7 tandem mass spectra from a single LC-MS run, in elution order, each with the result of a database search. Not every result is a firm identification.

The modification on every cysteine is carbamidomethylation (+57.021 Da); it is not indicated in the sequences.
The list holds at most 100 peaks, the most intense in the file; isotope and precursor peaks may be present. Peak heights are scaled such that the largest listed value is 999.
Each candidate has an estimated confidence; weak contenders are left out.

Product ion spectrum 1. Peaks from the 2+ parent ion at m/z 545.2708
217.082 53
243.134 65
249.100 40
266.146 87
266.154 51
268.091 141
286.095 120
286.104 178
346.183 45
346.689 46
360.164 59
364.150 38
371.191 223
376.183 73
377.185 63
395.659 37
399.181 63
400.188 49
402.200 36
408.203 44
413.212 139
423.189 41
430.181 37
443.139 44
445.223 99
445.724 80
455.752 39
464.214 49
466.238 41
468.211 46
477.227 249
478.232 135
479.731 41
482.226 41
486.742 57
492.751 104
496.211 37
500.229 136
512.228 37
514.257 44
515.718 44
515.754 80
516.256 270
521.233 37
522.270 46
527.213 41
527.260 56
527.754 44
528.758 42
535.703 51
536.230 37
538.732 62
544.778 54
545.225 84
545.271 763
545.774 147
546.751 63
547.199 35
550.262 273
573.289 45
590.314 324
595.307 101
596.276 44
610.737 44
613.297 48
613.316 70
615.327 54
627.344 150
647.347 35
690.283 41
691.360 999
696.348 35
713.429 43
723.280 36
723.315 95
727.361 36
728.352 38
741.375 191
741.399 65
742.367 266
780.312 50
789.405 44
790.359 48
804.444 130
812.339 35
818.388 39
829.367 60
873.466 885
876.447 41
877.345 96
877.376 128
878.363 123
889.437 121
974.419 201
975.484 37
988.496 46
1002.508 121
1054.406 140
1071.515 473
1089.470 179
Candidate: none found

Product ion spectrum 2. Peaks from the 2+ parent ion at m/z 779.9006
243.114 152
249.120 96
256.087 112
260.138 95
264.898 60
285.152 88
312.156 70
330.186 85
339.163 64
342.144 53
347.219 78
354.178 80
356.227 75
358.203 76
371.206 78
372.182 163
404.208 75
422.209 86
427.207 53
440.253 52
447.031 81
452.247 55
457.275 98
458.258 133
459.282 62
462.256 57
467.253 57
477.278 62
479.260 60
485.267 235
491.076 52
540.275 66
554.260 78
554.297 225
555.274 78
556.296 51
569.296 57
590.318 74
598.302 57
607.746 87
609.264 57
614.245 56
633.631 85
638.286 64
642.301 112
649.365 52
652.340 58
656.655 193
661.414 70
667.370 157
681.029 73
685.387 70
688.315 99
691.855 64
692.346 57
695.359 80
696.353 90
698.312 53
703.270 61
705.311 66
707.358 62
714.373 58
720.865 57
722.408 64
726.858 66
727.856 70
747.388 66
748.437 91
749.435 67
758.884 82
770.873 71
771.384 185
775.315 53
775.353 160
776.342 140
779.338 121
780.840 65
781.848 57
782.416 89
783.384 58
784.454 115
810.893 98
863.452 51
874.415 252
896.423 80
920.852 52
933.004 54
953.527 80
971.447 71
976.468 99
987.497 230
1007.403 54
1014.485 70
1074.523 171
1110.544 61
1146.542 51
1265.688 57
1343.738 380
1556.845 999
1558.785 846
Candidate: no peptide assigned

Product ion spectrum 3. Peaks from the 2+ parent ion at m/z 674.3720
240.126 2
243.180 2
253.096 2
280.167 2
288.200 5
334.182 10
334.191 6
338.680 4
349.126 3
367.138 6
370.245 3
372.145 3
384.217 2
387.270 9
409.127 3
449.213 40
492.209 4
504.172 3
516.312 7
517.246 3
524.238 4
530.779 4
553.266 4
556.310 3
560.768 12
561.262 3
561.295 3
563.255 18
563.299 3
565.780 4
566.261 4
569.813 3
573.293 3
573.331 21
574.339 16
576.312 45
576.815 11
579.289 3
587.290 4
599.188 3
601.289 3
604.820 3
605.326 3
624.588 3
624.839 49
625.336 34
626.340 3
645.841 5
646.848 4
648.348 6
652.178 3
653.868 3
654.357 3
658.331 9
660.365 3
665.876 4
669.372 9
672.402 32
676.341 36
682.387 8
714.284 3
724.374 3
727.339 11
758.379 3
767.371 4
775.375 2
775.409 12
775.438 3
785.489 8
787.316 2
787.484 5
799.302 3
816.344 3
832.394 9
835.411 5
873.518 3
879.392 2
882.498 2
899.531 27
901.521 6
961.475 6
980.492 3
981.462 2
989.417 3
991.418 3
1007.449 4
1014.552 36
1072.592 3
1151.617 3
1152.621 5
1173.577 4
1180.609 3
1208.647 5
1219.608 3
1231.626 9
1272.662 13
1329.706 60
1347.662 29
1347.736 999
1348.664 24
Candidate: no peptide assigned

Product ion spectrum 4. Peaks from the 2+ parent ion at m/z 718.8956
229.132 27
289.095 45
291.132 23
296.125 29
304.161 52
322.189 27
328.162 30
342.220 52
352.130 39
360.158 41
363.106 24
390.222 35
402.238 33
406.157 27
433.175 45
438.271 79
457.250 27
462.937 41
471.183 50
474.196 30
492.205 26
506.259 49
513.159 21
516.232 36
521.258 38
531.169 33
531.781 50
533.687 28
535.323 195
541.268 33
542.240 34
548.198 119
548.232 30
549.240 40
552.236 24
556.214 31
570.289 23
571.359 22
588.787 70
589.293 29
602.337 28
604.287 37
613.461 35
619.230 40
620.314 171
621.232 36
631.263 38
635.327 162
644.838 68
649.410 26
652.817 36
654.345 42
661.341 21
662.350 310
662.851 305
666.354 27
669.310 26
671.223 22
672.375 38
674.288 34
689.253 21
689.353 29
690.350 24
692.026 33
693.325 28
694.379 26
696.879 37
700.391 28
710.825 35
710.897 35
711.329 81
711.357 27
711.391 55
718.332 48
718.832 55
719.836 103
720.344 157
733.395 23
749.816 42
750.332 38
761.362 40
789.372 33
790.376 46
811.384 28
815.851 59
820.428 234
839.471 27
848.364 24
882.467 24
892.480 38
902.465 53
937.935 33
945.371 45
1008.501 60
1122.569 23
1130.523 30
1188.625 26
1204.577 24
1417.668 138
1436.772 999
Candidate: no confident match

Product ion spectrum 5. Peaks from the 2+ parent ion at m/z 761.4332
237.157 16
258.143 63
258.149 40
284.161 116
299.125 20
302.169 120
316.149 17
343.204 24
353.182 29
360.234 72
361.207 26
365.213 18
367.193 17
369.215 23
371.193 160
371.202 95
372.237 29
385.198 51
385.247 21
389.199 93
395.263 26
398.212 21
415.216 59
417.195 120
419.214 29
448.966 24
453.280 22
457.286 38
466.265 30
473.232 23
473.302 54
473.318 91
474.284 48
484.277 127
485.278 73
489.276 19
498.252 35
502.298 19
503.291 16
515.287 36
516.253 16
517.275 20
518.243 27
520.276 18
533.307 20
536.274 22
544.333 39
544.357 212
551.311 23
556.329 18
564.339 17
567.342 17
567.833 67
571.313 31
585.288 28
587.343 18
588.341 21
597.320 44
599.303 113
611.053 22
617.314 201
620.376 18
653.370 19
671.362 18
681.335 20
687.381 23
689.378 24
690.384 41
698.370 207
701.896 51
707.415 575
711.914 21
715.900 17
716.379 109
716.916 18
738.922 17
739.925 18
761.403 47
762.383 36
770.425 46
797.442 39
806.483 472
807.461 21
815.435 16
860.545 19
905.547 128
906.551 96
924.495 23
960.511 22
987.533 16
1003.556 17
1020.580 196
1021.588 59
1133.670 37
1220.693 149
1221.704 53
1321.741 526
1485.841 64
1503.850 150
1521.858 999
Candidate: unknown

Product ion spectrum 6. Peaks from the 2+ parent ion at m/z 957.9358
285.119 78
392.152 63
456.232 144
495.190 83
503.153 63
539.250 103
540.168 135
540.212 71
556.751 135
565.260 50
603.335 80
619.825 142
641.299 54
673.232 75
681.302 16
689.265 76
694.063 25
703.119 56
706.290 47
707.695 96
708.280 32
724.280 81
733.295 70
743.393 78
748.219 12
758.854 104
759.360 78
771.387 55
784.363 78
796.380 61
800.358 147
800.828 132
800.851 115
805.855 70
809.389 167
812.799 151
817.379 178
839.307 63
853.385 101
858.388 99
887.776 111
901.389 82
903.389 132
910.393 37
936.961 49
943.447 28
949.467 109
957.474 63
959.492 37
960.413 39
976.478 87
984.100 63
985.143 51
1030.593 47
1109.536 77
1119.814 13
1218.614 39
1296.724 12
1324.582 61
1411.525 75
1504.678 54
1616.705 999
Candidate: unknown

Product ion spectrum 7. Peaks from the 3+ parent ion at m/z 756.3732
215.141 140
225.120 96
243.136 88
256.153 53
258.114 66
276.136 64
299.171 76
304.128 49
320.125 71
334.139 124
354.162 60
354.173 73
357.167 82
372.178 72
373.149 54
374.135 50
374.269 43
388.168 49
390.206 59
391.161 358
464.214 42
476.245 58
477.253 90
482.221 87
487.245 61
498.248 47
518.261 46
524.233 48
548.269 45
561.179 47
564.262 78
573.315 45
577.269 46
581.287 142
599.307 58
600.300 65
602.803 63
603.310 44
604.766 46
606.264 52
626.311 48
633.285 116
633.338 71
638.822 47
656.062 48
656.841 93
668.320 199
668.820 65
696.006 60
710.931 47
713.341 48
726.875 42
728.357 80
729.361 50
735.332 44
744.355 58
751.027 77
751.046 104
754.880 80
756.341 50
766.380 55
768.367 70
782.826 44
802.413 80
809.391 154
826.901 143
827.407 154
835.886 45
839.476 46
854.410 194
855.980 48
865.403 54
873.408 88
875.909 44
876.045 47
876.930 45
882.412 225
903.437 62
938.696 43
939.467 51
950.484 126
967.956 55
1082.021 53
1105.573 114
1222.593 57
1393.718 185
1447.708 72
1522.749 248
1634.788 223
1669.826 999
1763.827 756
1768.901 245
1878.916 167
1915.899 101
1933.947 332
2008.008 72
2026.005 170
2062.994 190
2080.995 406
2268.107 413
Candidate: unassigned
Some peaks fit a peptide that may have been co-isolated: ELEQVFEQINAIVENHNNK, 3+, precursor 756.71. Ions: 243.136 [b2], 372.178 [b3], 599.307 [b5], 854.410 [y7], 1393.718 [y12], 1669.826 [y14], 1768.901 [y15], 2026.005 [y17]

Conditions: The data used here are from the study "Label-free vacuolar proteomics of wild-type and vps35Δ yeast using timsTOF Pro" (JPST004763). The biological material was derived from Saccharomyces cerevisiae. Recorded for this sample: strain: BY4741; material: isolated vacuoles; genotype: vps35 deletion; time: stationary phase. Enzyme: trypsin. Spectrometer: timsTOF Pro.